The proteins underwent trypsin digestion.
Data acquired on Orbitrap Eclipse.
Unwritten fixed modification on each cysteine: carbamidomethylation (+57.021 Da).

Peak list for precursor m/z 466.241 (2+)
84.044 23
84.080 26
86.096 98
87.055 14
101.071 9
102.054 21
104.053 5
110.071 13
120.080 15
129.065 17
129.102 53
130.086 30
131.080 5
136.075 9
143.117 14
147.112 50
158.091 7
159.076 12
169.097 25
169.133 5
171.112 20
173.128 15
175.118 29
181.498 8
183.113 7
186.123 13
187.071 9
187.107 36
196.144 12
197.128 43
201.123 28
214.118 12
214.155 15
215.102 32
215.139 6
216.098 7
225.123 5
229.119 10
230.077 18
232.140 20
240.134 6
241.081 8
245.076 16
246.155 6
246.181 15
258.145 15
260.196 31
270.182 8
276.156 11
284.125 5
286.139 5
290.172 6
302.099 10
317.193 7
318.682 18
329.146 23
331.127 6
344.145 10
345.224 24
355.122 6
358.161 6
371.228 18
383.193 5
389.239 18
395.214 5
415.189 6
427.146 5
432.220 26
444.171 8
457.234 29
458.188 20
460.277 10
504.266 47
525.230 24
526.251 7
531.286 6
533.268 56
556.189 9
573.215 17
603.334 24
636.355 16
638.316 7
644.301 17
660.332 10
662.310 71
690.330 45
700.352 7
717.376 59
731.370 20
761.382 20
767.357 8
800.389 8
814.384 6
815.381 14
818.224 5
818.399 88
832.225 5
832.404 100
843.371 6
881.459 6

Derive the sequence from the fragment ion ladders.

The precursor's neutral mass is 930.467 Da, given m/z 466.241 and charge 2+.

The y ions, taken from the C-terminus, build up from water plus a proton (19.018):
y1 147.112: +128.094 = K
y2 260.196: +113.084 = L/I
y3 389.239: +129.043 = E
y4 504.266: +115.027 = D
y5 603.334: +99.068 = V
y6 717.376: +114.042 = N
y7 832.404: +115.028 = D
From the last y ion up to MH+: 99.07 = V

b ladder as read from the N-terminus, with a proton (1.007) as the base:
b2 215.102: +214.095 = a gap, perhaps D + V
b3 329.146: +114.044 = N

The matching sequence is VDNVDEIK, which has a calculated mass of 930.466 Da. Telling L from I takes more than these masses.

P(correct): 99%
Assignments:
84.044	Imm-E-H2O
84.080	Imm-K-NH3
86.096	Imm-L/I
87.055	Imm-N
102.054	Imm-E
129.102	y1-H2O
130.086	y1-NH3
147.112	y1
187.107	a2
215.102	b2
260.196	y2
329.146	b3
344.145	int(VDE)
358.161	int(DEI)
371.228	y3-H2O
389.239	y3
444.171	int(DNVD)
457.234	parent-H2O(2+)
458.188	int(NVDE)
504.266	y4
525.230	b5-H2O
603.334	y5
700.352	y6-NH3
717.376	y6
767.357	b7-H2O
815.381	y7-NH3
832.404	y7